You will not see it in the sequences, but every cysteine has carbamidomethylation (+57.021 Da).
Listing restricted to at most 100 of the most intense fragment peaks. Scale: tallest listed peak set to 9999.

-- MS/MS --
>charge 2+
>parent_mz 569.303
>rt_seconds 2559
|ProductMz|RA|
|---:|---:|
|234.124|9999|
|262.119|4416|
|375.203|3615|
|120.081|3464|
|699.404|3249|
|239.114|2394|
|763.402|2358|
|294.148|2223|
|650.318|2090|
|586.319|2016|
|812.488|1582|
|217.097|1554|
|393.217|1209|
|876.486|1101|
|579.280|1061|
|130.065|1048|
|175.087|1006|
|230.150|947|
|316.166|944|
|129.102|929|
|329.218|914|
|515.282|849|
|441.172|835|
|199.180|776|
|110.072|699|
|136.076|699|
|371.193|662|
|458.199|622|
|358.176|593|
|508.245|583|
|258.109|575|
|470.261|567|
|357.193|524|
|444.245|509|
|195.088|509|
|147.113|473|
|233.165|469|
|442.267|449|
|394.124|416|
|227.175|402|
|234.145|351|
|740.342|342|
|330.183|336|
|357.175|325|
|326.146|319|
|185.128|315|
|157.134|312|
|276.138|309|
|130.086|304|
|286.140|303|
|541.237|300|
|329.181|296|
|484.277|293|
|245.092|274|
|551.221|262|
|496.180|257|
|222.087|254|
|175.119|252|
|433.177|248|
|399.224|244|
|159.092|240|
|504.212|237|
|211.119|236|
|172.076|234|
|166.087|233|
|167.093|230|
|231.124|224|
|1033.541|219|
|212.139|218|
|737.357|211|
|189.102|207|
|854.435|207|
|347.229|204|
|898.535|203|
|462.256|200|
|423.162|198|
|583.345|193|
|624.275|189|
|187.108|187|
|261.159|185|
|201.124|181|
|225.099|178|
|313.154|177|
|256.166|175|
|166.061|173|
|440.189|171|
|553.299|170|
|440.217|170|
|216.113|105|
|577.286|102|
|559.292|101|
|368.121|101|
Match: NFILAADVM[+15.9949]K [0.99]
PTMs: oxidation on M9; Matched intensity: 71%; Bonds covered: 8 of 9; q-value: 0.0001
Fragment assignments:
120.081 F immonium
129.102 y1-H2O
130.086 y1-NH3
147.113 y1
157.134 LA-CO internal
185.128 LA internal
199.180 IL-CO internal
227.175 IL internal
230.150 y2-CH4SO
233.165 FI-CO internal
234.124 a2
245.092 b2-NH3
256.166 LAA internal
258.109 AAD internal
261.159 FI internal
262.119 b2
276.138 y2-H2O
286.140 ADV internal
294.148 y2
329.218 y3-CH4SO
357.175 AADV internal
357.193 b3-H2O
358.176 b3-NH3
371.193 LAAD internal
375.203 b3
393.217 y3
433.177 ADVM[+15.9949] internal
444.245 y4-CH4SO
508.245 y4
515.282 y5-CH4SO
579.280 y5
586.319 y6-CH4SO
650.318 y6
699.404 y7-CH4SO
763.402 y7
812.488 y8-CH4SO
876.486 y8

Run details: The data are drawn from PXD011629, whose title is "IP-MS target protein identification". Recorded for this sample: material: SDS-PAGE gel band of immunoprecipitate; treatment: immunoprecipitation with monoclonal antibody; extract: antibody pull-down, in-gel digest. enzyme=trypsin. Fragmentation: HCD.